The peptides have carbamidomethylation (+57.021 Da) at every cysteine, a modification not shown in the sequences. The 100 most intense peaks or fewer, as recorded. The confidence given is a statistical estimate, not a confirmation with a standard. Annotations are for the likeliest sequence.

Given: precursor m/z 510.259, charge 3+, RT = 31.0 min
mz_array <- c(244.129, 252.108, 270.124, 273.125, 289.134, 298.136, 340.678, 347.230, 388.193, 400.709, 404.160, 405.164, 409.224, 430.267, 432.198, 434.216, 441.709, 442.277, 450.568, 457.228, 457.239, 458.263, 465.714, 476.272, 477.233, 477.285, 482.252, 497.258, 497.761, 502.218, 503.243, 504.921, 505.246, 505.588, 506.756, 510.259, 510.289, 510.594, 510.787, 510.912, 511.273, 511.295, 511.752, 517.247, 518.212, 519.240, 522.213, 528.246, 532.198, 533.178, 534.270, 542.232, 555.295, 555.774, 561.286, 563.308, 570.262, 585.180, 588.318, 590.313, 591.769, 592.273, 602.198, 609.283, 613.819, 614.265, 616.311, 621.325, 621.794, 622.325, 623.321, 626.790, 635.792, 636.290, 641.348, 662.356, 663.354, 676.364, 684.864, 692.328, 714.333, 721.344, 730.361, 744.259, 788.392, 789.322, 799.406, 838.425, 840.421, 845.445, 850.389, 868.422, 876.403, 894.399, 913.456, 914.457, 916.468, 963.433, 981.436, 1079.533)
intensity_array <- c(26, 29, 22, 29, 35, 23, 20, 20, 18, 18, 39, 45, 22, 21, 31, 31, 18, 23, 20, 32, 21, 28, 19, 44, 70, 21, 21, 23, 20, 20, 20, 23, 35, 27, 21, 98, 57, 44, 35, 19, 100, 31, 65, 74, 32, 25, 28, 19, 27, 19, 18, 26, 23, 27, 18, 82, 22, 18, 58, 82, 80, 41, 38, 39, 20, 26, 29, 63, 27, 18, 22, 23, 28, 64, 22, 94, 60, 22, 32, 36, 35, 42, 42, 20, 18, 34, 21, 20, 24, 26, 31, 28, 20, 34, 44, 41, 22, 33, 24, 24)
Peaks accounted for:
347.230	y3
476.272	y4
662.356	y5
799.406	y6
913.456	y7
457.228	y7^2+
506.756	y8^2+
563.308	y9^2+
684.864	y11^2+
289.134	b2
404.160	b3
517.247	b4
616.311	b5
730.361	b6
434.216	b7^2+
591.769	b9^2+
458.263	y4-H2O
676.364	y11-NH3^2+
850.389	b7-NH3
588.318	a5
510.259	parent^3+
510.594	parent^3+ M+1
592.273	b9^2+ M+1
663.354	y5 M+1
914.457	y7 M+1
First choice: CKDLVNHWESLK (confidence 99%)
Modified residues: only the fixed ones
Molecular formula: C67H105N19O20S
Theoretical neutral mass: 1527.7504 Da
Share of listed intensity explained: 34%
Residues whose order the peaks leave open: S10-K12

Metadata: The specimen is from Adineta vaga. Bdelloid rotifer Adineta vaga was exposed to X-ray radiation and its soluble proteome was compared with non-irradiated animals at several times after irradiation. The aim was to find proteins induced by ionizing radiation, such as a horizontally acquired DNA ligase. Experimental condition: material: whole animal soluble protein extract. Digestion of the proteins employed trypsin. Mass spectrometer used: timsTOF Pro.